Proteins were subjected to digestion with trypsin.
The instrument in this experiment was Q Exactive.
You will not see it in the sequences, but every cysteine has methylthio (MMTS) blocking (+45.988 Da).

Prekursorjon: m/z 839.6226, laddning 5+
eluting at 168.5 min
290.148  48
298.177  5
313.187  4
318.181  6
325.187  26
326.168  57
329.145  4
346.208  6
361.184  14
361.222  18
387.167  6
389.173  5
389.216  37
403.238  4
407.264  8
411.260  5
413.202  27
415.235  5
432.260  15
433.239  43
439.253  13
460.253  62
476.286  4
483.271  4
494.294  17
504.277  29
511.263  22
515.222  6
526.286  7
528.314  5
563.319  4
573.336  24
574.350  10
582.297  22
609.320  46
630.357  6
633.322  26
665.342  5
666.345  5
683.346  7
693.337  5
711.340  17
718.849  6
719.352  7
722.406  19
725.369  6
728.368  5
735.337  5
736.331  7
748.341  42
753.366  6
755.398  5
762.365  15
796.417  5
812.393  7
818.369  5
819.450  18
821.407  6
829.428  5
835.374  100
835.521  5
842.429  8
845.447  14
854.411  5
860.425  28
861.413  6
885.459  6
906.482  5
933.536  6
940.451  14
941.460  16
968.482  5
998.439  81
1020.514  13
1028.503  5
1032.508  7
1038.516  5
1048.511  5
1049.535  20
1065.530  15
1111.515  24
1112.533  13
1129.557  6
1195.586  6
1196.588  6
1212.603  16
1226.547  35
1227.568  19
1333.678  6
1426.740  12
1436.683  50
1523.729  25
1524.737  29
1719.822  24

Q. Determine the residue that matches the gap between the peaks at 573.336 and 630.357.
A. Spacing 57.021 -> glycine (G), residue mass 57.021.

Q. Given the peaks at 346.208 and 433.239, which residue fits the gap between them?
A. With a residue mass of 87.032, serine (S) matches the gap of 87.031.

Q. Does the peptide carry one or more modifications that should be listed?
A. None.

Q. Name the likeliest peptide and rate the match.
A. {"AAFVAIGNTYGFLTPNLWAEQPLPVSPLDIYSDEASAQK": 0.90}

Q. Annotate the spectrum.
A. {"b3": 290.148, "internal-SPL": 298.177, "internal-AFV": 318.181, "internal-PNL": 325.187, "internal-PLD": 326.168, "internal-AEQ": 329.145, "y3": 346.208, "a4": 361.222, "internal-WAE": 387.167, "b4": 389.216, "internal-PLPV": 407.264, "internal-SPLD": 413.202, "a5": 432.260, "y4": 433.239, "internal-PLDI": 439.253, "b5": 460.253, "internal-PLPVS": 494.294, "y5": 504.277, "internal-PNLW": 511.263, "internal-WAEQ": 515.222, "b6": 573.336, "internal-PNLWA": 582.297, "internal-PVSPLD": 609.320, "b7": 630.357, "y6": 633.322, "internal-PNLWAE": 711.340, "y13^2": 718.849, "y13^2 isotope": 719.352, "y7": 748.341, "y14-H2O^2": 753.366, "y14^2": 762.365, "y8": 835.374, "b9": 845.447, "y16^2": 860.425, "y9": 998.439, "y19-H2O^2": 1020.514, "b11-NH3": 1048.511, "b11": 1065.530, "y10": 1111.515, "y21^2": 1129.557, "b12-NH3": 1195.586, "b12-NH3 isotope": 1196.588, "b12": 1212.603, "y11": 1226.547, "b14": 1426.740, "y13": 1436.683, "y14": 1523.729, "y14 isotope": 1524.737, "y16": 1719.822}

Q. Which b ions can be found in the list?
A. b3, b4, b5, b6, b7, b9, b11, b12 and b14.

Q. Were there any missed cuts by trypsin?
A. There are none.